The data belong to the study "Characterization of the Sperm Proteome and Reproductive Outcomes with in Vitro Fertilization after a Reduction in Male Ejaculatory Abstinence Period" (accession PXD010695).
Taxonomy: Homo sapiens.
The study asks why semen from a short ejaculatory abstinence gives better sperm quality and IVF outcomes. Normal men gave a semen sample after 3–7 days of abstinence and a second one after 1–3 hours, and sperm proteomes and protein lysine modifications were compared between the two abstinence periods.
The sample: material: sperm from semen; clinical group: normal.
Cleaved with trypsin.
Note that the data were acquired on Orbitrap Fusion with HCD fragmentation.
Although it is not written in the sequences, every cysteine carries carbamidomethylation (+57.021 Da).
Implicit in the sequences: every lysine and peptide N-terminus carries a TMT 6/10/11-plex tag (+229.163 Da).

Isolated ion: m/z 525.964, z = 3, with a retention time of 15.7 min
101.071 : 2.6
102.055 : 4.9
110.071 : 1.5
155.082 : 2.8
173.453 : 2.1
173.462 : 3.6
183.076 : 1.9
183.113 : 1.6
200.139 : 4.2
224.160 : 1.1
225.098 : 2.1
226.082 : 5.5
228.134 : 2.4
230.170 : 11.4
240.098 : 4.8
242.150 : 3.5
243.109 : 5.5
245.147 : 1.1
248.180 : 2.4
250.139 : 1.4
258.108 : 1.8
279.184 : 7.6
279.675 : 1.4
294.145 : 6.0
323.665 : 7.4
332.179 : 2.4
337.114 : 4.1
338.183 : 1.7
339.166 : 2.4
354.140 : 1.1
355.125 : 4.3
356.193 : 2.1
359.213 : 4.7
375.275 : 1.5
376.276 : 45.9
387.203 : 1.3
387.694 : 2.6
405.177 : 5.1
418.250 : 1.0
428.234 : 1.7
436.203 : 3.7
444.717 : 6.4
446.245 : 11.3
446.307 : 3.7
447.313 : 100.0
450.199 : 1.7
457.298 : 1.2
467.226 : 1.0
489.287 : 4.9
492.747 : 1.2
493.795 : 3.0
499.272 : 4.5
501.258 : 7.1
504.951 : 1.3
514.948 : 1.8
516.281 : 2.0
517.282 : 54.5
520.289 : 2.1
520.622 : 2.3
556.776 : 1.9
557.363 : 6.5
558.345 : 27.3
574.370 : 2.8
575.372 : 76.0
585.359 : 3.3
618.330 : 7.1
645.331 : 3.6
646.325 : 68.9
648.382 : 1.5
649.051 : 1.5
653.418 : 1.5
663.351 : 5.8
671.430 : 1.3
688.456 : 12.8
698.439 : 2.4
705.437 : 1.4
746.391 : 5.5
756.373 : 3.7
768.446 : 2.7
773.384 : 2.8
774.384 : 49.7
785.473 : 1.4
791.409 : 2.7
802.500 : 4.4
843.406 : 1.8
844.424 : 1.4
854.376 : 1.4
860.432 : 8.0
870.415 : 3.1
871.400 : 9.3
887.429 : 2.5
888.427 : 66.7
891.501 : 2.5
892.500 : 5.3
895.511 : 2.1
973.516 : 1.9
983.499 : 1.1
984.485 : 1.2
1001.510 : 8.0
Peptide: ESAEQNLQAK 0.99
Modified residues: only the fixed ones
Elemental formula: C61[13C]8H116N16[15N]2O23
Explained intensity: 80%
Cleavages seen: 9 of 9
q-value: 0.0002
Residues whose order the peaks leave open: none
Fragment ions:
* 101.071 = imm(Q)
* 102.055 = imm(E)
* 200.139 = internal-NL-CO
* 224.160 = y2^2
* 228.134 = internal-NL
* 230.170 = intact tag
* 240.098 = internal-EQ-H2O
* 242.150 = internal-LQ
* 243.109 = internal-QN
* 258.108 = internal-EQ
* 279.675 = y3-NH3^2
* 356.193 = internal-QNL
* 359.213 = b1
* 376.276 = y1
* 418.250 = a2
* 428.234 = b2-H2O
* 446.245 = b2
* 447.313 = y2
* 489.287 = a3
* 499.272 = b3-H2O
* 517.282 = b3
* 520.289 = prec-NH3^3
* 520.622 = prec-NH3^3 iso1
* 557.363 = y3-H2O
* 558.345 = y3-NH3
* 575.372 = y3
* 618.330 = a4
* 646.325 = b4
* 671.430 = y4-NH3
* 688.456 = y4
* 746.391 = a5
* 756.373 = b5-H2O
* 774.384 = b5
* 785.473 = y5-NH3
* 802.500 = y5
* 860.432 = a6
* 870.415 = b6-H2O
* 871.400 = b6-NH3
* 888.427 = b6
* 973.516 = a7
* 983.499 = b7-H2O
* 984.485 = b7-NH3
* 1001.510 = b7